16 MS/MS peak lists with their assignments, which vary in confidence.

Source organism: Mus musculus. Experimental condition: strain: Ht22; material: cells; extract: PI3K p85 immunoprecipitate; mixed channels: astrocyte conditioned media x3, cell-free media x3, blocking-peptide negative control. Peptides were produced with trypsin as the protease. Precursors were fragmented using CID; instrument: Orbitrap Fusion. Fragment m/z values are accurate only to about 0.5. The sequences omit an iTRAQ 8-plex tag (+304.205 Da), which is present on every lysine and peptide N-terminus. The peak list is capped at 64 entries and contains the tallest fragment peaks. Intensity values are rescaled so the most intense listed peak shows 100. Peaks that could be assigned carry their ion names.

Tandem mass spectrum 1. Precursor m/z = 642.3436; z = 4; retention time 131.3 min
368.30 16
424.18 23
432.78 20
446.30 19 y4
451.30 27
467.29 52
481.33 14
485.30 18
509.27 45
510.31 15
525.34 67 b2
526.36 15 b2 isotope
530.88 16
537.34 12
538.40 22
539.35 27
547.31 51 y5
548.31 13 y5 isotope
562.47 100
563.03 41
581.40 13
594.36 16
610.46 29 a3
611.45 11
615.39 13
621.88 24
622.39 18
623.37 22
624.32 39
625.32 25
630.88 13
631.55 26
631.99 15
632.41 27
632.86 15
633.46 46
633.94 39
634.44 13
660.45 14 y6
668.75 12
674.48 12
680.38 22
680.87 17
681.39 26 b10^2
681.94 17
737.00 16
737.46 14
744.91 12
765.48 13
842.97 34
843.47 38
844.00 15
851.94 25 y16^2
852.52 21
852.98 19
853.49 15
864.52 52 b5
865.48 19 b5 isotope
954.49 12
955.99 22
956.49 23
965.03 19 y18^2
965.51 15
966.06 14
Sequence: GYLPEPVTVTWNSGTLTN[+0.9840]GVR (85%); anything else (15%)

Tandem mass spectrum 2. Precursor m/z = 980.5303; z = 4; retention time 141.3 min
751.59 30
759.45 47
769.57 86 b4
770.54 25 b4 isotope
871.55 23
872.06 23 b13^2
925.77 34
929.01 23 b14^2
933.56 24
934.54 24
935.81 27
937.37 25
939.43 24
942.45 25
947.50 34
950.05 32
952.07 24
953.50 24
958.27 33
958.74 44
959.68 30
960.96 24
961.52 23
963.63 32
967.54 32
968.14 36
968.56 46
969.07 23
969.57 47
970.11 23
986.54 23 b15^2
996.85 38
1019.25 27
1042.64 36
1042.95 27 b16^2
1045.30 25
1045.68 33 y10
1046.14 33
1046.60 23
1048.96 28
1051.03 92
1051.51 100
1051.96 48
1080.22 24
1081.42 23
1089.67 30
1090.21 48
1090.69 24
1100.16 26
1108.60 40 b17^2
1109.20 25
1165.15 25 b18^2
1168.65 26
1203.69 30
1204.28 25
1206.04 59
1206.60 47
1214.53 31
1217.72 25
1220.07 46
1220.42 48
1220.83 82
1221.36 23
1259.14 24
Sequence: IITHPNFN[+0.9840]GNTLDNDIMLIKLSSPATLNSR (15%); IITHPNFNGNTLDN[+0.9840]DIMLIKLSSPATLNSR (15%); IITHPNFNGNTLDNDIMLIKLSSPATLN[+0.9840]SR (5%); anything else (65%)
The peaks do not settle the modification site.

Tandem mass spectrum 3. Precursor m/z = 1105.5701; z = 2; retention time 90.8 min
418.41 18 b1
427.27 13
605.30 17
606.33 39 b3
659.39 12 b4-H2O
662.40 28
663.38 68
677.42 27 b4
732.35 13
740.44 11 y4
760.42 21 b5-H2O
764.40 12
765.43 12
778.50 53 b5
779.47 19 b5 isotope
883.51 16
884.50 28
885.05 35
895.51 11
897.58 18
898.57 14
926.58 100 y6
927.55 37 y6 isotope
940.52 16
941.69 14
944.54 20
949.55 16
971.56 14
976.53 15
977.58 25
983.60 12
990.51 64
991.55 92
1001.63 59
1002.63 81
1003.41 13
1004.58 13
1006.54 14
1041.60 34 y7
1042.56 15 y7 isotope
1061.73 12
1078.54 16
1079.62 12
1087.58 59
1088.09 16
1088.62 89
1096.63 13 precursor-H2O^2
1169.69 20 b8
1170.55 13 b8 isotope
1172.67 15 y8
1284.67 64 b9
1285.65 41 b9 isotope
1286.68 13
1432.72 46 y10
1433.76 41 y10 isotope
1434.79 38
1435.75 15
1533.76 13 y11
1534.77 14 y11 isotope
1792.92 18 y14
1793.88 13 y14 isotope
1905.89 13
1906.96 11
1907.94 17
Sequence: ISTATPYMN[+0.9840]GETSTK (99%)

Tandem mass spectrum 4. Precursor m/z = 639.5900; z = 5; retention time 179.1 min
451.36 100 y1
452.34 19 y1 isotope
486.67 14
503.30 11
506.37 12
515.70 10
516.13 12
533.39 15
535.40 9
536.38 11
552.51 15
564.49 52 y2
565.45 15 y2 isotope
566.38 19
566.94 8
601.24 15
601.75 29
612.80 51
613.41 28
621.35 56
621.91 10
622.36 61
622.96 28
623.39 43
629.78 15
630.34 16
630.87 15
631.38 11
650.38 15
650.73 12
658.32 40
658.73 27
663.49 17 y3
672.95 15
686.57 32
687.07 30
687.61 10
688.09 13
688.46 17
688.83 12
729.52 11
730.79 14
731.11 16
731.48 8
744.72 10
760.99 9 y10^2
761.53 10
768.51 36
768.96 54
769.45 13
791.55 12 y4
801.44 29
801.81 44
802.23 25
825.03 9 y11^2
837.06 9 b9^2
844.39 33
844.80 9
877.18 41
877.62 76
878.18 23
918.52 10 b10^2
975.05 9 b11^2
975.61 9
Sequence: YLTDDKLSQYLIQLVQVLK with an M+1 precursor (98%)

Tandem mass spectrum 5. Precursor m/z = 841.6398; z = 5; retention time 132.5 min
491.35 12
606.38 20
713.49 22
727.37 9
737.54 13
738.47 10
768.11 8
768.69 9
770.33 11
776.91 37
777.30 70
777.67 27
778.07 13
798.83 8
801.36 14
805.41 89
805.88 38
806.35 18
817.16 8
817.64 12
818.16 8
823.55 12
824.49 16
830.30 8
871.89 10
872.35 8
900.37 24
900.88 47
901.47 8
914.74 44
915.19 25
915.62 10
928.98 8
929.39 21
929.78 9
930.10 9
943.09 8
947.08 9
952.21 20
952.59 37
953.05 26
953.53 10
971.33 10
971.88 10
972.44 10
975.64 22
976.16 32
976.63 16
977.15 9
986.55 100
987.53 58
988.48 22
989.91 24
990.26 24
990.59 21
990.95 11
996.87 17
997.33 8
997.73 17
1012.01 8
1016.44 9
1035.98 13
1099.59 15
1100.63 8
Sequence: unidentified

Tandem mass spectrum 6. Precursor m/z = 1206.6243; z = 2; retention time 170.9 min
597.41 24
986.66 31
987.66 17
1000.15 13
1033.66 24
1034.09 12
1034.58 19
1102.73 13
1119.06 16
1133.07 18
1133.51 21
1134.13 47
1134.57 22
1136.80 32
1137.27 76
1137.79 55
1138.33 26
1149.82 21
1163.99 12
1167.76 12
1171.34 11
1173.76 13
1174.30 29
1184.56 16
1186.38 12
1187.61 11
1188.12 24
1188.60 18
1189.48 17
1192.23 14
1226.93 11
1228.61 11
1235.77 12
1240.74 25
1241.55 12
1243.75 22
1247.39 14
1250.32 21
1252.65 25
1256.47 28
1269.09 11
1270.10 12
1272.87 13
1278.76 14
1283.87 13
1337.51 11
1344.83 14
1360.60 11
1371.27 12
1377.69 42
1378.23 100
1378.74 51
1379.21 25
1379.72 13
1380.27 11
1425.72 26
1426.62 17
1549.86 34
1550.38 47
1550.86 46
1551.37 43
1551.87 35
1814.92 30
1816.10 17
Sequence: unassigned

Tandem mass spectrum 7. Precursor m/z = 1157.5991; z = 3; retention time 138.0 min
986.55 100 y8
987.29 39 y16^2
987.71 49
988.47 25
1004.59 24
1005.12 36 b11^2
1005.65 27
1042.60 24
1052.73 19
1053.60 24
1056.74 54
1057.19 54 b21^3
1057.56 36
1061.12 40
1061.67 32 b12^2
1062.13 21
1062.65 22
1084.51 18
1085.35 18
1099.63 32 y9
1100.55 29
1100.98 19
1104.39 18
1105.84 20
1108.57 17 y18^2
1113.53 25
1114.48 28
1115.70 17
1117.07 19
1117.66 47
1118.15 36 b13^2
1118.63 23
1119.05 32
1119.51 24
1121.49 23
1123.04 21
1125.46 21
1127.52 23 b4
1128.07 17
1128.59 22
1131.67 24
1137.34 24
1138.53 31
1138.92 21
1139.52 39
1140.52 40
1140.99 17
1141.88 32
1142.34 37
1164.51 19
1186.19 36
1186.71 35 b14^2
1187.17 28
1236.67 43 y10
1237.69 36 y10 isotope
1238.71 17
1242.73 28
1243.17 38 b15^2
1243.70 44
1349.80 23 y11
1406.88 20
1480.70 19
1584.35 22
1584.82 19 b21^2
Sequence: FNKEQQN[+0.9840]AFYEILHLPNLTEEQR (45%); FNKEQQ[+0.9840]NAFYEILHLPNLTEEQR (15%); FNKEQQNAFYEILHLPNLTEEQR with an M+1 precursor (5%); FN[+0.9840]KEQQNAFYEILHLPNLTEEQR (5%); anything else (30%)

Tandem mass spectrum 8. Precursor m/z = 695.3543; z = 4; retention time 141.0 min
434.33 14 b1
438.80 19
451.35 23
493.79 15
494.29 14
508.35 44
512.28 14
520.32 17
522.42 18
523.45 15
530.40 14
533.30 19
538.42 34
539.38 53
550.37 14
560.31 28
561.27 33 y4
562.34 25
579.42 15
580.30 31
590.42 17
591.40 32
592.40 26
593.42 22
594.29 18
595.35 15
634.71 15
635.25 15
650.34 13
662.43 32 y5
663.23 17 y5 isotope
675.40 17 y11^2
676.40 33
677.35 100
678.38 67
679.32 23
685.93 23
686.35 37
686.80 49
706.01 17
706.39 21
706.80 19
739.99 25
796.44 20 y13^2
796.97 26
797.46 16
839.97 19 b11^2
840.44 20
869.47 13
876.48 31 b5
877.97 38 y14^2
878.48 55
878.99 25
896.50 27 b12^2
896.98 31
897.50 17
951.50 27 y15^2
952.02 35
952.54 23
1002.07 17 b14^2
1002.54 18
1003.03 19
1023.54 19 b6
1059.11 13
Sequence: EQQ[+0.9840]NAFYEILHLPNLTEEQR with an M+1 precursor (65%); EQQN[+0.9840]AFYEILHLPN[+0.9840]LTEEQR (10%); EQQ[+0.9840]NAFYEILHLPN[+0.9840]LTEEQR (5%); anything else (20%)

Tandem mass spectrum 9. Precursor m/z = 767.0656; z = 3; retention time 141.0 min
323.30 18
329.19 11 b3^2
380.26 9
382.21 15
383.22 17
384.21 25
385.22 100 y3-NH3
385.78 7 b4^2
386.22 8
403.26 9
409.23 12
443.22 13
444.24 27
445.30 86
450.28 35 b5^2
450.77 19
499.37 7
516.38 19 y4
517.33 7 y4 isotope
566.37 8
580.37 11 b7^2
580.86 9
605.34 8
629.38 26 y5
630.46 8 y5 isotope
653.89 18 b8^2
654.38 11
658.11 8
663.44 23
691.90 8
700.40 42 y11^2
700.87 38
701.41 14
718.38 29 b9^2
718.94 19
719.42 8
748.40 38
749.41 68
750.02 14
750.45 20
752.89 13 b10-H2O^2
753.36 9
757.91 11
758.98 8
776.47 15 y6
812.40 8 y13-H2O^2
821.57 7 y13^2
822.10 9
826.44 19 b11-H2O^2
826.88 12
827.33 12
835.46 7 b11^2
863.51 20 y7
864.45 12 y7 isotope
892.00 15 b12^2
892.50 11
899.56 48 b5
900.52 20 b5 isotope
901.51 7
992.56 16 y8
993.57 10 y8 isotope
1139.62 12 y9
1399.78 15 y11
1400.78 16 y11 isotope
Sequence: THNLEPYFESFINNLR with an M+1 precursor (90%)

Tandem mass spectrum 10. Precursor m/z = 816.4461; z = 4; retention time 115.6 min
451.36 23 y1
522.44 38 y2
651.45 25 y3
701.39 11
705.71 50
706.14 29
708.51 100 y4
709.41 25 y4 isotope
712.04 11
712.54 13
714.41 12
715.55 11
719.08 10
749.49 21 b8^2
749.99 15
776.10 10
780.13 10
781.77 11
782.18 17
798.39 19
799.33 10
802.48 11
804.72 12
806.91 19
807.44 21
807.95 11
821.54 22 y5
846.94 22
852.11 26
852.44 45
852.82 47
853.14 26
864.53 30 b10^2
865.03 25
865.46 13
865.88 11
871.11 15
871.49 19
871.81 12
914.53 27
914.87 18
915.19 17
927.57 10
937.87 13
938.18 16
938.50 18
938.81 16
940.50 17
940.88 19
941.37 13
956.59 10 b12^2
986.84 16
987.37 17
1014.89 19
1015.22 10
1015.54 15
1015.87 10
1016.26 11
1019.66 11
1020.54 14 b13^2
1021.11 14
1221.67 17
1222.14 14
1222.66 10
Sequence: N[+0.9840]GFIQSLKDDPSQSTNVLGEAK with an M+1 precursor (65%); N[+0.9840]GFIQSLKDDPSQ[+0.9840]STNVLGEAK (10%); N[+0.9840]GFIQSLKDDPSQSTN[+0.9840]VLGEAK (5%); anything else (20%)

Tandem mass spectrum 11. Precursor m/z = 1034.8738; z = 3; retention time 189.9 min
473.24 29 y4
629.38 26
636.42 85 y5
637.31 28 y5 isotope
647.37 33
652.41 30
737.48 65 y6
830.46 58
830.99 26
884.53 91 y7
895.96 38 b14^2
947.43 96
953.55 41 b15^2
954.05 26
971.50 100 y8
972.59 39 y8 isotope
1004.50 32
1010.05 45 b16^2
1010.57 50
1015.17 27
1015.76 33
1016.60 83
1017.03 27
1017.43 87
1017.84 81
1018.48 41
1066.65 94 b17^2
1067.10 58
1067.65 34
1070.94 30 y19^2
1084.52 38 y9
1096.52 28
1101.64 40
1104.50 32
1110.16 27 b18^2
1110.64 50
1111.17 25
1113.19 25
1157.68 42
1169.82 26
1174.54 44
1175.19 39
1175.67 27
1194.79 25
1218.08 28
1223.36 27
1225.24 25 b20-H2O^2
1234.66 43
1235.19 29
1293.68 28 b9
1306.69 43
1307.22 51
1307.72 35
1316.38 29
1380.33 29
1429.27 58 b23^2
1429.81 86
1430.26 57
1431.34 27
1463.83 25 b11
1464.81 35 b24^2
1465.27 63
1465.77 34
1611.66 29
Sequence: NLLSDDDSEGLTLLDLLSFTYQVAR (90%)

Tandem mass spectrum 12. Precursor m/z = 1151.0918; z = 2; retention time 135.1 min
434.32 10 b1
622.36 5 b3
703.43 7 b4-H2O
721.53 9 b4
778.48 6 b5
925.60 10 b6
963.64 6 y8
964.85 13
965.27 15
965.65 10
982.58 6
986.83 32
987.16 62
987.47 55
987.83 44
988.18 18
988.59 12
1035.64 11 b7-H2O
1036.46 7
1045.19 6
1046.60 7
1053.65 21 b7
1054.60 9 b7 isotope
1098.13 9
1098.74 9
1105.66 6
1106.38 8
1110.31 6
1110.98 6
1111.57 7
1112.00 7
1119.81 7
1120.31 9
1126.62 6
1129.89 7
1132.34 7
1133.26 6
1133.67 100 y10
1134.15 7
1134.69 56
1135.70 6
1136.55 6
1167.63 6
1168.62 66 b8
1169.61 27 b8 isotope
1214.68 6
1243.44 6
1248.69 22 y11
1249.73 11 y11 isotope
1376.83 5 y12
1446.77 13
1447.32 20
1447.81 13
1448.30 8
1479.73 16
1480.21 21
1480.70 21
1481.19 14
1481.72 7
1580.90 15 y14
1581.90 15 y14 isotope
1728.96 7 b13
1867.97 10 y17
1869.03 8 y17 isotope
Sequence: ETSVGFQN[+0.9840]GLNYIAIDVR (95%)

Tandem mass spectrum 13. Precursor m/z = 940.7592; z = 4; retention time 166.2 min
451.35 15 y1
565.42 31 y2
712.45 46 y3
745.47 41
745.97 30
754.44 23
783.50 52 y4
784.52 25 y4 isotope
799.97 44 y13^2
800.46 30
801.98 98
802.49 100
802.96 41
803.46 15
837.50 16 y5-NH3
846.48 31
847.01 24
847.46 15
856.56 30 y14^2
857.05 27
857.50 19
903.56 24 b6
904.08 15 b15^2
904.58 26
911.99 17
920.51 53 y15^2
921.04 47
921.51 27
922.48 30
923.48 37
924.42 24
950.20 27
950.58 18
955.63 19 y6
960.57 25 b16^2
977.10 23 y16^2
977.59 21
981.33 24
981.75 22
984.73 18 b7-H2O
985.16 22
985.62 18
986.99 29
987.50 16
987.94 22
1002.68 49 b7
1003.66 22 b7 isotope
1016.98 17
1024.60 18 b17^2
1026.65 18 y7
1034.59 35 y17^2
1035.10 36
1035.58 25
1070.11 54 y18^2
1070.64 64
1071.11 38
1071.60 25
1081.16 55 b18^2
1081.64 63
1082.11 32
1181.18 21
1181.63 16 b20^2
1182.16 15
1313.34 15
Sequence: SGLIEVVSTSETIADIQLNSSNVAATAAFNK with an M+1 precursor (75%); SGLIEVVSTSETIADIQLNSSN[+0.9840]VAATAAFNK (5%); SGLIEVVSTSETIADIQLN[+0.9840]SSNVAATAAFNK (5%); anything else (15%)

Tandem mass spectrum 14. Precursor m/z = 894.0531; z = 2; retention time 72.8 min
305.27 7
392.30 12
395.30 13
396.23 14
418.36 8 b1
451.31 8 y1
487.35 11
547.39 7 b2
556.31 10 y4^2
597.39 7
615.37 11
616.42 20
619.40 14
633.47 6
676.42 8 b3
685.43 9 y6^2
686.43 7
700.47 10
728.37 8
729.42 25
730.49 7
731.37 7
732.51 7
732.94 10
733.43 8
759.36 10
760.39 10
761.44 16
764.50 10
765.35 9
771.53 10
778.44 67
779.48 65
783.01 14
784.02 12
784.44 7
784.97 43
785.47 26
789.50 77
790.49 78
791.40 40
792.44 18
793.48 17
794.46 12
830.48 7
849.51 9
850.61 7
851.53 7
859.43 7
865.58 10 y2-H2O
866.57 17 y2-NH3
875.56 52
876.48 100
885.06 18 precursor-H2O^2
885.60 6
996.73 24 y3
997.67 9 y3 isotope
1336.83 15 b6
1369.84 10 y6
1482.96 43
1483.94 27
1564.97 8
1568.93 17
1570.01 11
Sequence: LEEDLKK (55%); anything else (45%)

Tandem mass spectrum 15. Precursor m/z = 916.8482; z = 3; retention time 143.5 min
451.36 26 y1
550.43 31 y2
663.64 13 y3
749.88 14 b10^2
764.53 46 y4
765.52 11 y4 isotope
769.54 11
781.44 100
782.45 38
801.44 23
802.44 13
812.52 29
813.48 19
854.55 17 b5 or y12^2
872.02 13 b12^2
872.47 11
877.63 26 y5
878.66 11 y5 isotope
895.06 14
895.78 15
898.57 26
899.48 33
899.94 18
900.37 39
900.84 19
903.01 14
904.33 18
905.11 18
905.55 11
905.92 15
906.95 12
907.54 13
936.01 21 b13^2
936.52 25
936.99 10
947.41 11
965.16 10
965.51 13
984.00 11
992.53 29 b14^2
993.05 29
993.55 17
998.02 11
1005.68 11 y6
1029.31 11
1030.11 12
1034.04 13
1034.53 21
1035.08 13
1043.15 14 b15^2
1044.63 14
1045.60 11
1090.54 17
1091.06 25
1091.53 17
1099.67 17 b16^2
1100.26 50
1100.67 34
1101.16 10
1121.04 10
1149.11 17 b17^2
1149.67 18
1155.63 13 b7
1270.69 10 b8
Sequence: VISHIWDN[+0.9840]NNPFQITLVK with an M+1 precursor (70%); VISHIWDNN[+0.9840]NPFQITLVK with an M+1 precursor (15%); anything else (15%)

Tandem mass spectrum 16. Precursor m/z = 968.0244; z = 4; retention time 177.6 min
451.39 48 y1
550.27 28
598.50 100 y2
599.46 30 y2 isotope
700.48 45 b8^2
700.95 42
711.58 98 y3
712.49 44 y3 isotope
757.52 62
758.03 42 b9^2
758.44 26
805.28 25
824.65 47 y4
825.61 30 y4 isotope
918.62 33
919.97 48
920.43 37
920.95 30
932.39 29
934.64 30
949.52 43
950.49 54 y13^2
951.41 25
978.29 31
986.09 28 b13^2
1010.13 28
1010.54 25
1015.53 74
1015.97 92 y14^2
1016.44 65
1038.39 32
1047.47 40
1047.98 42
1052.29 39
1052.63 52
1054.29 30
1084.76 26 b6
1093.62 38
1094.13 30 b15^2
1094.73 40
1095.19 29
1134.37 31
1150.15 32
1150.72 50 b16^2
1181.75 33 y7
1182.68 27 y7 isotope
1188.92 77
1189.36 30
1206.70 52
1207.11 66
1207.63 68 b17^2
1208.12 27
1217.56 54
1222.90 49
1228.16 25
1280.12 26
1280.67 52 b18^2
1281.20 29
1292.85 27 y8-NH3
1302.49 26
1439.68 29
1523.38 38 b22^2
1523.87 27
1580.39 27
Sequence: RPLWLNWEN[+0.9840]PDIMSELLFQNNEIIFK (25%); RPLWLNWENPDIMSELLFQNNEIIFK with an M+1 precursor (25%); RPLWLN[+0.9840]WENPDIMSELLFQNNEIIFK (15%); RPLWLNWENPDIMSELLFQ[+0.9840]NNEIIFK (10%); anything else (25%)